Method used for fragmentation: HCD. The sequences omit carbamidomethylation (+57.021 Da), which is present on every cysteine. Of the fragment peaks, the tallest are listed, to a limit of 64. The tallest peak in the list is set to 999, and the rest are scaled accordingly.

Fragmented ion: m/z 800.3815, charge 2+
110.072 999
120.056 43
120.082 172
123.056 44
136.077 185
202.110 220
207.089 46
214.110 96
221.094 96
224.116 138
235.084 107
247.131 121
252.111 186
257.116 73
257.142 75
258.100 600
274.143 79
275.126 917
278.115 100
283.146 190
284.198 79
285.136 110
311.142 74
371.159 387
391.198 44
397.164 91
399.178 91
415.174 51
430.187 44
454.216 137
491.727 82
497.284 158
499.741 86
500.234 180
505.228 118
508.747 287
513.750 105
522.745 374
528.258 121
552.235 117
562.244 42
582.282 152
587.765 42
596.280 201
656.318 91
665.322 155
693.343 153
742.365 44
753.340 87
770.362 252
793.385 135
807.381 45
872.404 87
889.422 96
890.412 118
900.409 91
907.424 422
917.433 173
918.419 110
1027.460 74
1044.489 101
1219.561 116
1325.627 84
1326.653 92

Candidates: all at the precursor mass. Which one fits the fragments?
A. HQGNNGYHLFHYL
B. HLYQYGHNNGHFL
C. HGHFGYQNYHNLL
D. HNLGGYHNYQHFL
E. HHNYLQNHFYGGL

Option E, HHNYLQNHFYGGL. The b and y ion matches total 1 for A, 0 for B, 0 for C, 1 for D and 12 for E.

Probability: 99%
Assignments: 110.072 immonium H | 120.082 immonium F | 136.077 immonium Y | 221.094 internal-YG | 224.116 internal-HN-CO | 247.131 a2+ | 252.111 internal-HN | 257.116 b2-H2O+ | 257.142 internal-HF-CO | 275.126 b2+ | 278.115 internal-NY | 283.146 internal-FY-CO | 285.136 internal-HF | 311.142 internal-FY | 371.159 b3-H2O+ | 391.198 y4-H2O+ | 399.178 internal-NHF | 415.174 internal-HNY | 454.216 b7++ | 522.745 b8++ | 528.258 internal-HNYL | 552.235 b4+ | 562.244 internal-NHFY | 587.765 b9-NH3++ | 596.280 b9++ | 665.322 b5+ | 693.343 y6+ | 793.385 b6+ | 807.381 y7+ | 889.422 b7-H2O+ | 907.424 b7+ | 918.419 y8-NH3+ | 1027.460 b8-NH3+ | 1044.489 b8+ | 1325.627 y11+